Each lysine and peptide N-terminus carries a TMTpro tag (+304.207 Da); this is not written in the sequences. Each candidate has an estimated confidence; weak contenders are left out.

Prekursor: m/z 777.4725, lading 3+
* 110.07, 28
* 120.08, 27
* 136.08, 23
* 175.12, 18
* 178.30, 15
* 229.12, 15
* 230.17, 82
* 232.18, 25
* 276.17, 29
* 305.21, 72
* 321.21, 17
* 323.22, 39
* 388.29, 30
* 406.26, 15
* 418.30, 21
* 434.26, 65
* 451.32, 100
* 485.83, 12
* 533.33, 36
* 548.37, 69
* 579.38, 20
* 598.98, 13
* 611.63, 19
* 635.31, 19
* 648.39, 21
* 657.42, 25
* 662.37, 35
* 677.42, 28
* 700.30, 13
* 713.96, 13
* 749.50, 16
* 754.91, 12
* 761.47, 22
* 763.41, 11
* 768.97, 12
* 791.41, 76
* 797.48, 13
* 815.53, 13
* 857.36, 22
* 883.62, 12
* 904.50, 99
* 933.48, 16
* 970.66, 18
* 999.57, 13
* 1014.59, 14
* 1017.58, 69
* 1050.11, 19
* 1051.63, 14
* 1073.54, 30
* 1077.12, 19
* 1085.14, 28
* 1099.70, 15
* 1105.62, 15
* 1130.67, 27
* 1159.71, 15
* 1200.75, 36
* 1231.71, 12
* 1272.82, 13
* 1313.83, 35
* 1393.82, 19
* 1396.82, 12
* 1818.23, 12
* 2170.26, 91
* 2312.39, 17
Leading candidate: EVEELILTESKK, confident
Mods: only the fixed ones; Chemical formula: C86[13C]21H183N17[15N]6O32; Calculated monoisotopic mass: 2329.3926 Da; Matched intensity: 44%; Bonds covered: 11 of 11; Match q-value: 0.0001; Protein: Apoptosis inhibitor 5 (Api5, O35841); Organism: Mus musculus; Residues whose order the peaks leave open: none
Ions assigned:
  305.21 intact tag
  406.26 a1
  434.26 b1
  451.32 y1
  485.83 y3++
  533.33 b2
  657.42 y6++
  662.37 b3
  713.96 y7++
  763.41 a4
  791.41 b4
  883.62 y2
  904.50 b5
  970.66 y3
  999.57 b6-H2O
  1017.58 b6
  1099.70 y4
  1130.67 b7
  1200.75 y5
  1231.71 b8
  1313.83 y6

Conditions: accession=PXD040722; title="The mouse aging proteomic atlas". The sample comes from Mus musculus. Conditions of this sample: strain: C57BL/6J; genotype: wild type; mixed in run: ages 6, 15, 24 and 30 months. Digest: trypsin. Instrument for these spectra: Orbitrap Fusion Lumos.